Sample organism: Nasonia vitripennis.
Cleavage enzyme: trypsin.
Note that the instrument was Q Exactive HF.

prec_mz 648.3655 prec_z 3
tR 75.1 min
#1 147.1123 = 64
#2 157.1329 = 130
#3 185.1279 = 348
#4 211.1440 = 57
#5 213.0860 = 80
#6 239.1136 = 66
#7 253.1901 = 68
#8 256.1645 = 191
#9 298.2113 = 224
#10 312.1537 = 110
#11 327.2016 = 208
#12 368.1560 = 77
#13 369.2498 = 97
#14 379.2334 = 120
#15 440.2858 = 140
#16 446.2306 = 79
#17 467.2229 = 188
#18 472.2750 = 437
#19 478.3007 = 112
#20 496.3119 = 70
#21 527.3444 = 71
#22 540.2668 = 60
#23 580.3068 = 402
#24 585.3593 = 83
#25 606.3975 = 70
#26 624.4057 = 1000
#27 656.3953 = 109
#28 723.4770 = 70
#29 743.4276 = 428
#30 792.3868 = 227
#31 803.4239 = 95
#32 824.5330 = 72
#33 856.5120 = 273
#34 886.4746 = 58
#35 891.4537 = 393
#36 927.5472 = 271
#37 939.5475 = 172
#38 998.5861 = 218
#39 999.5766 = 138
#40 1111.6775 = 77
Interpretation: THEVIPDVIDTVPPAIVK
Conf.: near certain
PTMs: none | Monoisotopic mass: 1942.0775 Da | Precursor mass error: -1.5 ppm | Share of listed intensity explained: 44% | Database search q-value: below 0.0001 | Protein match: Uncharacterized protein (100117585, A0A7M7G3Y8) | Protein positions: 34-51 | Taxon: Nasonia vitripennis | Neutral mass: 1942.075 Da
Peak identities:
147.1123	y(1)
239.1136	b(2)
312.1537	internal PDV
368.1560	b(3)
379.2334	internal PPAI
446.2306	b(8) 2+
467.2229	b(4)
478.3007	internal PPAIV
540.2668	internal PDVID
580.3068	b(5)
624.4057	y(6)
723.4770	y(7)
792.3868	b(7)
891.4537	b(8)
939.5475	y(9)